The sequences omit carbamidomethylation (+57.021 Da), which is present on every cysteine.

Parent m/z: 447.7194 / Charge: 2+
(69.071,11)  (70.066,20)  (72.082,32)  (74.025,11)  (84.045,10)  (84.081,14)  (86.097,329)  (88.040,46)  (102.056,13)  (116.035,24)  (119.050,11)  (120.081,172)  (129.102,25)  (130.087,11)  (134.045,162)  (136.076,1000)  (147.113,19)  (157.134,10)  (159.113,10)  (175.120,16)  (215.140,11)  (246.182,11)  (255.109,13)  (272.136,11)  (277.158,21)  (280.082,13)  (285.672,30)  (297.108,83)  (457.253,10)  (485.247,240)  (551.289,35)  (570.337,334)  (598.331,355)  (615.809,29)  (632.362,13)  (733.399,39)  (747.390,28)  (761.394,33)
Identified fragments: y1 +D (134.045), y2 +Y (297.108), b2 +DR (272.136), b4 +VN (485.247), b5 +I (598.331), b6 +Y (761.394), y1-H2O (116.035), b2-NH3 (255.109), a1 (88.040), a4 (457.253), a5 (570.337), a6 (733.399), int. IY (277.158), imm V (72.082), imm L/I (86.097), imm Y (136.076)
Sequence: DRVNIYD (near certain)
PTMs: none; Elemental formula: C38H59N11O14; Calculated mass: 893.4243 Da; Intensity explained: 84%; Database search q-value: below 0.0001; Taxon: Photorhabdus laumondii; Neutral mass: 893.424 Da

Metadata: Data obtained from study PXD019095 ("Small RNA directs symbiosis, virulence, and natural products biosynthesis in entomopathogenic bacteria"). organism=Photorhabdus laumondii. Cleaved with trypsin. What were the spectra measured on? Q Exactive.